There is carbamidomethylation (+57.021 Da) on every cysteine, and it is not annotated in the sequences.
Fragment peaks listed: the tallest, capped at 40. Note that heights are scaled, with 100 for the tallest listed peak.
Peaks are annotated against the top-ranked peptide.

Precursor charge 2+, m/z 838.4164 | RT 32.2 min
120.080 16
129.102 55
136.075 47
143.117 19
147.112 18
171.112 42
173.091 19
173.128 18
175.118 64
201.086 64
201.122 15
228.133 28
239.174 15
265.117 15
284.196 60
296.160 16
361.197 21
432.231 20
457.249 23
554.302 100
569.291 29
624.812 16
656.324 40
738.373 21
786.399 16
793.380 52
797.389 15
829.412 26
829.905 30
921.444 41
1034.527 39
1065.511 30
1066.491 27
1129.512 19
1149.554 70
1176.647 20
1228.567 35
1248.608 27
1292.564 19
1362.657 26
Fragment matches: 1149.554 y9; 201.086 b2; 175.118 y1; 793.380 y6; 921.444 y7; 656.324 y5; 1034.527 y8; 829.905 precursor-NH3^2+; 569.291 y4; 228.133 internal-LN; 1248.608 y10; 829.412 precursor-H2O^2+; 1362.657 y11; 361.197 y2; 738.373 y12^2+; 432.231 y3; 173.091 a2; 624.812 y10^2+; 296.160 b3-H2O
Likeliest peptide: EALNVDLQHSHAWR [99%]
PTMs: none; Chemical formula: C73H110N24O22; Precursor mass error: -2.6 ppm; Explained intensity: 51%; Backbone bonds with an ion: 12 of 13; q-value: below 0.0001; Species: Phaeodactylum tricornutum; Neutral mass: 1674.818 Da

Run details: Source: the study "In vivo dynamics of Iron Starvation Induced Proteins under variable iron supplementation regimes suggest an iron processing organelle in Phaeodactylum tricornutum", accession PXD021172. Biological source: Phaeodactylum tricornutum. Proteins were cut into peptides with trypsin. Spectrometer: Q Exactive Plus.